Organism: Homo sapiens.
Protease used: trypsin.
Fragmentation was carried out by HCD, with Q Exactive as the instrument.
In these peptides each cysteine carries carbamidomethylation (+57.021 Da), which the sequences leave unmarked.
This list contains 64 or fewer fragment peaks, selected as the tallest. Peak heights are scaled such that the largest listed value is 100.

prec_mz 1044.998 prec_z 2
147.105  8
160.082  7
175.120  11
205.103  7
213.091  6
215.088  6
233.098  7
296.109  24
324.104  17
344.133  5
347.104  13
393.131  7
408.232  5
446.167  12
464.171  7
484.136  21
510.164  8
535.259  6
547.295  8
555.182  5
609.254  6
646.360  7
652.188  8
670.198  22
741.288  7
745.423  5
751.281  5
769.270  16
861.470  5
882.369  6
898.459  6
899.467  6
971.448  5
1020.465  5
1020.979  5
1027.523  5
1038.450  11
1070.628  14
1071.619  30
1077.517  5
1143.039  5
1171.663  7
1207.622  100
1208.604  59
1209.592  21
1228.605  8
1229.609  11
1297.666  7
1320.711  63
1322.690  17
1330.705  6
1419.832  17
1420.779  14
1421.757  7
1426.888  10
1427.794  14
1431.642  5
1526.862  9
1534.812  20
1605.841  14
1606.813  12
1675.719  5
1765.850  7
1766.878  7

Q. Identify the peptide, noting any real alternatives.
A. CYCADVIYPMAVVATAER
Assignment confidence: secure, 99%

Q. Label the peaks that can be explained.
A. 175.120 y1+ | 547.295 y5+ | 646.360 y6+ | 745.423 y7+ | 1207.622 y11+ | 1320.711 y12+ | 1534.812 y14+ | 1605.841 y15+ | 1765.850 y16+ | 324.104 b2+ | 484.136 b3+ | 555.182 b4+ | 670.198 b5+ | 769.270 b6+ | 882.369 b7+ | 1027.523 y10-NH3+ | 652.188 b5-H2O+ | 296.109 a2+ | 347.104 int(CAD)

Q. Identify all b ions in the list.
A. b2, b3, b4, b5, b6 and b7.

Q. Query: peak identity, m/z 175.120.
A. The peak at m/z 175.120 is the ion y1+, which here means the last residue (R), charge 1+.

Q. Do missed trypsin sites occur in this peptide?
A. The peptide contains none.

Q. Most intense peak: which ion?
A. m/z 1207.622, ion y11+, the last 11 residues (YPMAVVATAER), charge 1+.